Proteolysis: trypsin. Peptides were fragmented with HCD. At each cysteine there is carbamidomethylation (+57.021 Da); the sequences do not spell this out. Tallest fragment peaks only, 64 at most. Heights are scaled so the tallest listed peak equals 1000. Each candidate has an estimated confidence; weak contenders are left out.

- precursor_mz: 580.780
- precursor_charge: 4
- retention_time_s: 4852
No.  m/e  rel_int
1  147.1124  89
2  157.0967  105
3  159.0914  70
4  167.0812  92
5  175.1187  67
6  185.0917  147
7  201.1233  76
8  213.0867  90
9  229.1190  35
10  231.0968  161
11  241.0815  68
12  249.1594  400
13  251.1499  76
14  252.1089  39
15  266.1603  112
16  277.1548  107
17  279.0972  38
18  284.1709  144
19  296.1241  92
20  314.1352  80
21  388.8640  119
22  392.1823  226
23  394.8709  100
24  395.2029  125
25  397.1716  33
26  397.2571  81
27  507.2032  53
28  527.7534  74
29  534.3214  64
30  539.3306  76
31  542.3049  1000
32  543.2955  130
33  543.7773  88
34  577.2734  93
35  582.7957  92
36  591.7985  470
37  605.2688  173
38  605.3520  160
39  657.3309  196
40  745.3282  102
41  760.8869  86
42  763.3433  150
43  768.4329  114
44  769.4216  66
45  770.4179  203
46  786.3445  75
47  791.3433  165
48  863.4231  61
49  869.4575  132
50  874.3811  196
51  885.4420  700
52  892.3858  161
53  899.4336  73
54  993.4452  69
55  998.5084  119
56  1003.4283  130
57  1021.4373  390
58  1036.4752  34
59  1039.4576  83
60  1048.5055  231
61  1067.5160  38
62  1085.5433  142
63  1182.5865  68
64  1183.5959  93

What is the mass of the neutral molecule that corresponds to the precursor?
Computed: 2319.091 Da. Method: (m/z − 1.00728) × 4.

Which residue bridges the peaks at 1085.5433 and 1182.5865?
Between the peaks lies a gap of 97.0432, matching proline (P), for which the residue mass is 97.0528.

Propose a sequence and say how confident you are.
{"EEINHWTEVPSETYAHLHK": "99%"}

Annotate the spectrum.
y10++ 591.7985; b8-H2O+ 1021.4373; b5-H2O+ 605.2688; b6-H2O+ 791.3433; b7-H2O+ 892.3858; a2+ 231.0968; y5+ 605.3520; y2+ 284.1709; y9+ 1085.5433; y7+ 869.4575; y10+++ isotope 395.2029; y8+ 998.5084; y2-H2O+ 266.1603; y10+++ 394.8709; y10+ isotope 1183.5959; PSE-H2O internal 296.1241; y10-H2O++ 582.7957; y1+ 147.1124; b8+ 1039.4576; y3+ 397.2571; PSE internal 314.1352; imm(W) 159.0914; y10+ 1182.5865; b2-H2O+ 241.0815; y4+ 534.3214; y9-H2O+ 1067.5160
Probable co-eluting peptide: IYDLDPAQAR/2 at m/z 581.30, with y1+ 175.1187; b2+ 277.1548; b3+ 392.1823; y5+ 542.3049; y6+ 657.3309; y7+ 770.4179; y8+ 885.4420; y9+ 1048.5055